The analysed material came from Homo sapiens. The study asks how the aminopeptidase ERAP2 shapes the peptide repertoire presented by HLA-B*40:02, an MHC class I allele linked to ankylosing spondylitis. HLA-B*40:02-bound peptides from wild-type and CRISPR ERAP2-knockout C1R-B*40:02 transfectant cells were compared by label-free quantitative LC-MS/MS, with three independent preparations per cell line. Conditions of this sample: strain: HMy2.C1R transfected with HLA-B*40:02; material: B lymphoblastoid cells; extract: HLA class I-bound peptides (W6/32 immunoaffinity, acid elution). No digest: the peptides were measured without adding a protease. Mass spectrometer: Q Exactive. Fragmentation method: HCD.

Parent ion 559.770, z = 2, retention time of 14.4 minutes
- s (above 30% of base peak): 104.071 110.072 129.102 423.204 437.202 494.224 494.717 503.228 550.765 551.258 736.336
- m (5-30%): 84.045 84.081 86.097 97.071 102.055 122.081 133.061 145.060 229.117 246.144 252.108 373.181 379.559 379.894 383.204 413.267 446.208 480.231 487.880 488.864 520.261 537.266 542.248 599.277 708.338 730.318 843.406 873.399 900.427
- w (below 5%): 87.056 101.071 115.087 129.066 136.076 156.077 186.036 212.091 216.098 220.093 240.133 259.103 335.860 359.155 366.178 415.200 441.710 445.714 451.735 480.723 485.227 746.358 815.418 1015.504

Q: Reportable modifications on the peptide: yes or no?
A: No, none.

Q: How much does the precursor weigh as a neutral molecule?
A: 1117.525 Da = 2 × (m/z − 1.00728).

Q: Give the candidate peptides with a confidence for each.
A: SERPEHHNL
Certainty: 99%
Other candidates: none found

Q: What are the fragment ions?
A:
84.045: imm E-H2O
86.097: imm L/I
87.056: imm N
102.055: imm E
110.072: imm H
229.117: y2-NH3+
246.144: y2+
252.108: HN internal
366.178: y3-NH3+
373.181: b3+
383.204: y3+
437.202: b7++
451.735: y7++
494.224: b8++
520.261: y4+
550.765: parent-H2O++
551.258: parent-NH3++
599.277: b5+
708.338: a6+
736.336: b6+
746.358: y6+
873.399: b7+

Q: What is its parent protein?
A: Zinc finger SWIM domain-containing protein 8 (ZSWIM8, A7E2V4), residues 845 to 853.

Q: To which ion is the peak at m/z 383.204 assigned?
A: m/z 383.204: y3+, the last 3 residues (HNL), charge 1+.